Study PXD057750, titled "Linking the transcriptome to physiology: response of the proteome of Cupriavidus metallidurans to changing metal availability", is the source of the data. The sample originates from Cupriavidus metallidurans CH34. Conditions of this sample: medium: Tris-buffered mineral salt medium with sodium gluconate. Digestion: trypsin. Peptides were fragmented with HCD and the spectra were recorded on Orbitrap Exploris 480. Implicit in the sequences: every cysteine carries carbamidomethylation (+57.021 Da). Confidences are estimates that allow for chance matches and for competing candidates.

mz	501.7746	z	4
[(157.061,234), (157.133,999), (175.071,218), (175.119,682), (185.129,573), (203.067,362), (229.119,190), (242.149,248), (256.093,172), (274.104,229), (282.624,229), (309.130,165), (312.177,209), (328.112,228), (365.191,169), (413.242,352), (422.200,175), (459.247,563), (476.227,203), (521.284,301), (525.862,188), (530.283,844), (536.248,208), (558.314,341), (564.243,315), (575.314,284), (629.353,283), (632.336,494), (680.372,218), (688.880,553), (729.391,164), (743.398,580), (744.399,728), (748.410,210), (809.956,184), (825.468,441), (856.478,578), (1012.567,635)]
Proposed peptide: LASDLQLGGHGVINVAFHR
Est. probability: 99%
Elemental formula: C89H142N28O25 | Error: -0.4 ppm | Intensity explained: 74% | Backbone bonds with an ion: 12 of 18
Fragment assignments:
175.119	y1
312.177	y2
459.247	y3
530.283	y4
629.353	y5
743.398	y6
856.478	y7
1012.567	y9
575.314	y10^2
632.336	y12^2
688.880	y13^2
185.129	b2
680.372	y13-17^2
744.399	y14-17^2
729.391	b15-17^2
157.133	a2
175.071	internal SD-28
203.067	internal SD
229.119	internal DL
242.149	internal LQ
256.093	internal ASD-18
274.104	internal ASD
309.130	internal GGHG
365.191	internal LGGH